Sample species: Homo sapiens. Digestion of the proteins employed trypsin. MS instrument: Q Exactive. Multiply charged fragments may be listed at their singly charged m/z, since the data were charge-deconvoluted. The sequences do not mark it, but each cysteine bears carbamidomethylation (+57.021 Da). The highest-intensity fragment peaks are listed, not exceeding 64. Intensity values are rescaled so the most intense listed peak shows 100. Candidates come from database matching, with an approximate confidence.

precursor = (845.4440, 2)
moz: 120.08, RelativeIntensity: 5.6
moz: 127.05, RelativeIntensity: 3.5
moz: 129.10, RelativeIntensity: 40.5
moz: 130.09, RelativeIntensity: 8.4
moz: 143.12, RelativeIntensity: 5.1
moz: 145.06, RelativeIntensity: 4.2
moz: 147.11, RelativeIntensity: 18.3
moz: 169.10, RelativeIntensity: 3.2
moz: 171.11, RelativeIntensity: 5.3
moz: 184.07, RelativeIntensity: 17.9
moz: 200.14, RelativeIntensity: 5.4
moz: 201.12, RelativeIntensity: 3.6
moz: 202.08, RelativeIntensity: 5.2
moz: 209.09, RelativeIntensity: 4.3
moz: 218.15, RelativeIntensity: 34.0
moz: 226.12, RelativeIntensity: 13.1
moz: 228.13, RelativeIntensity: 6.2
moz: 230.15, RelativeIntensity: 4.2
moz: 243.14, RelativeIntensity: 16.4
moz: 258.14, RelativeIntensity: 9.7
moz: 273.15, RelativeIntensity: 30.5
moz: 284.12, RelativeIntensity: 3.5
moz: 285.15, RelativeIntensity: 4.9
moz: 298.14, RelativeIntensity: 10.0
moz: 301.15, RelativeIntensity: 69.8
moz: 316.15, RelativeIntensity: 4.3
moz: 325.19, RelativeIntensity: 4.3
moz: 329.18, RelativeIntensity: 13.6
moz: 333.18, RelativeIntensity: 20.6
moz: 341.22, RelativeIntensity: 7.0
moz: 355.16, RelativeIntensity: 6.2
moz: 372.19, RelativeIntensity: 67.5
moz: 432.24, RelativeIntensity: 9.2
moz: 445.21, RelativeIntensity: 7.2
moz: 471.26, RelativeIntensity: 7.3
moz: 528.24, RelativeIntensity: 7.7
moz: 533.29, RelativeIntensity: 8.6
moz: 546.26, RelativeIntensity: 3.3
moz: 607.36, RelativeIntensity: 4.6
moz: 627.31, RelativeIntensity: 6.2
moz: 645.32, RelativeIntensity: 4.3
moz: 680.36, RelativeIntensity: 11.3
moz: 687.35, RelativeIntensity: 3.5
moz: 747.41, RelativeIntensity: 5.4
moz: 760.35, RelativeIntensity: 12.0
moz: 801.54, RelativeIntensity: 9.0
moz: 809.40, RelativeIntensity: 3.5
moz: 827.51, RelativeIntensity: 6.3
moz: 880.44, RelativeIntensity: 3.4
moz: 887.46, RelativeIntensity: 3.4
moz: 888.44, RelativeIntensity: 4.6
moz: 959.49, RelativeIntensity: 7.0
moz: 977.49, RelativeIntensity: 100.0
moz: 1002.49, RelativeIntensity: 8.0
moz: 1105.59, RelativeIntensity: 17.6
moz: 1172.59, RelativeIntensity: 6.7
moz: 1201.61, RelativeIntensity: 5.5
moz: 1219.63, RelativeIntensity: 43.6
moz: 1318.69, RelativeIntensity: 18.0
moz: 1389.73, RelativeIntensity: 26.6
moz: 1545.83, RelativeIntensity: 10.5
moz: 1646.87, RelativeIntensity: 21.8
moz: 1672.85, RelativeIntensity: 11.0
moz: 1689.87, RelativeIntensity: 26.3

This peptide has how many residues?
Its length is 16 residues.

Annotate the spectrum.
{"imm. F": 120.08, "y1-H2O": 129.10, "y1-NH3": 130.09, "int(VA-CO)": 143.12, "b1": 145.06, "y1": 147.11, "int(PA)": 169.10, "int(VA)": 171.11, "b2-H2O": 184.07, "y2-H2O": 200.14, "y2-NH3": 201.12, "b2": 202.08, "y2": 218.15, "int(GVA)": 228.13, "int(NK)": 243.14, "a3": 273.15, "int(AVN)": 285.15, "int(PAE)": 298.14, "b3": 301.15, "y3-NH3": 316.15, "y3": 333.18, "b4": 372.19, "y4": 432.24, "int(PAEF)": 445.21, "b5": 471.26, "y5": 533.29, "int(PAEFT)": 546.26, "int(PAEFTV)": 645.32, "y6": 680.36, "y7": 809.40, "y8": 880.44, "y9": 977.49, "y10": 1105.59, "y11-H2O": 1201.61, "y11": 1219.63, "y12": 1318.69, "y13": 1389.73, "y15": 1545.83, "precursor": 1689.87}

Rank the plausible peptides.
(carb)-TGVAVNKPAEFTVDAK
Match probability: 90%

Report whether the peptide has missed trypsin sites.
No site was missed.

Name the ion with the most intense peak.
m/z: 977.49 | Ion: y9 | Description: the last 9 residues (PAEFTVDAK), charge 1+